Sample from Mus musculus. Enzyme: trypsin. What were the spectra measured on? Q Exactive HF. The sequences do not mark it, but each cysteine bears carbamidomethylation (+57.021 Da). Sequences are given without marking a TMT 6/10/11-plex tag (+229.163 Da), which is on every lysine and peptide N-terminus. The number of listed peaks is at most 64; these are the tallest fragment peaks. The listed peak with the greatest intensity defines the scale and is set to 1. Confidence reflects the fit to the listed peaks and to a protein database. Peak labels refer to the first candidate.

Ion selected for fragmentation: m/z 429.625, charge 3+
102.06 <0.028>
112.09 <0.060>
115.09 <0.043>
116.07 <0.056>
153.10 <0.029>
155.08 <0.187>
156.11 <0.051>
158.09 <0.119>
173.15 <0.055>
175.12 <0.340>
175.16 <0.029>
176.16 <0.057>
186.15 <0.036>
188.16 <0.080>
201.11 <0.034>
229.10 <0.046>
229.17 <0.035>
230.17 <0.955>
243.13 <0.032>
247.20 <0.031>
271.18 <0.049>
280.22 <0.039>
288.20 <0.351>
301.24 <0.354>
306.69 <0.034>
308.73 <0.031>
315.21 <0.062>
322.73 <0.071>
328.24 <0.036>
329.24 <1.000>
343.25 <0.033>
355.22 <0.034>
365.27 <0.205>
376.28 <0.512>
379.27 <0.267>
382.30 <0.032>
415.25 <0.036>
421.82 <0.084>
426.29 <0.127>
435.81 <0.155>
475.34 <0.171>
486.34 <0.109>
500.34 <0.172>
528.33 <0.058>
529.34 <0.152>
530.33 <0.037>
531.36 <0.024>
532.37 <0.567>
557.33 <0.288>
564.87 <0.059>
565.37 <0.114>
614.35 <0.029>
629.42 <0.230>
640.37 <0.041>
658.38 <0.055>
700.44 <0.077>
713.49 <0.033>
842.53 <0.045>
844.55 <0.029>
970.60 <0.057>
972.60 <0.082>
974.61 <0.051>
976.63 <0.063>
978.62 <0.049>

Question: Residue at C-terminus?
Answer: R, arginine.

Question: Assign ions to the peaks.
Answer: 175.12 is y(1) +R, 288.20 is y(2) +L, 530.33 is y(4) +LE, 700.44 is y(6) +GL, 322.73 is b(2) 2+ +KG, 379.27 is b(3) 2+ +L, 435.81 is b(4) 2+ +L, 500.34 is b(5) 2+ +E, 158.09 is y(1)-NH3, 271.18 is y(2)-NH3, 102.06 is immonium E, 112.09 is immonium R-NH3, 230.17 is intact tag

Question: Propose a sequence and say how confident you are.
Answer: KGLLELR
Confidence: confident
Also possible: none found
Apparently also in the isolation window: VPMTPGVK/3 at m/z 429.60, with 376.28 is y(1), 426.29 is b(2), 475.34 is y(2), 532.37 is y(3), 557.33 is b(3), 629.42 is y(4), 658.38 is b(4)